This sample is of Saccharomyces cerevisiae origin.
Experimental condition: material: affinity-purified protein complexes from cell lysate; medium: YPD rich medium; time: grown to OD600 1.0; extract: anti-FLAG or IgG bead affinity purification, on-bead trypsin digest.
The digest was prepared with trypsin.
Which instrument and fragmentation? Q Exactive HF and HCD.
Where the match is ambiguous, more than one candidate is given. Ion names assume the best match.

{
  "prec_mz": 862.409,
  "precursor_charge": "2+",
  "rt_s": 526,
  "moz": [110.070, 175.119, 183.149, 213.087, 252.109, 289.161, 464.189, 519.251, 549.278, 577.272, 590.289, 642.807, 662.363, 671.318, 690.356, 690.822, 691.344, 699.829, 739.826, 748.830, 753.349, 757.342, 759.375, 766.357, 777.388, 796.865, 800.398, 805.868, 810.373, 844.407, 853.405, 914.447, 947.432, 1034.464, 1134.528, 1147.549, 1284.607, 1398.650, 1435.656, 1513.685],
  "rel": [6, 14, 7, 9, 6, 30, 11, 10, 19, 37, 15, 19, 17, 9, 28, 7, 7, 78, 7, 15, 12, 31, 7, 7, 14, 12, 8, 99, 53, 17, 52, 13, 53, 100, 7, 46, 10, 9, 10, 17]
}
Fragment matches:
  175.119 y1
  289.161 y2
  519.251 y4
  590.289 y5
  753.349 y6
  810.373 y7
  947.432 y8
  1034.464 y9
  1147.549 y10
  1284.607 y11
  642.807 y11 2+
  671.318 y12 2+
  1398.650 y13
  699.829 y13 2+
  1513.685 y14
  757.342 y14 2+
  805.868 y15 2+
  577.272 b6
  690.356 b7
  777.388 b8
  914.447 b9
  1134.528 b11
  1435.656 b14
  690.822 y13-H2O 2+
  748.830 y14-NH3 2+
  796.865 y15-H2O 2+
  759.375 b8-H2O
  766.357 b15-H2O 2+
  183.149 a2
  549.278 a6
  662.363 a7
  853.405 precursor-H2O 2+
  213.087 int(PD)
  252.109 int(GGH)
  464.189 int(PDGGH)
  110.070 immonium H
Sequences that fit: {"LPDGGHLSHGYATENR": "99%"}
Modifications: none
Matched intensity: 96%
Bonds covered: 14 of 15
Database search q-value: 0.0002
Source protein: Serine hydroxymethyltransferase, cytosolic (SHM2, P37291)
Residues: 134-149
Peptide ends: one end was not made by the enzyme
Order taken from the database: T13-E14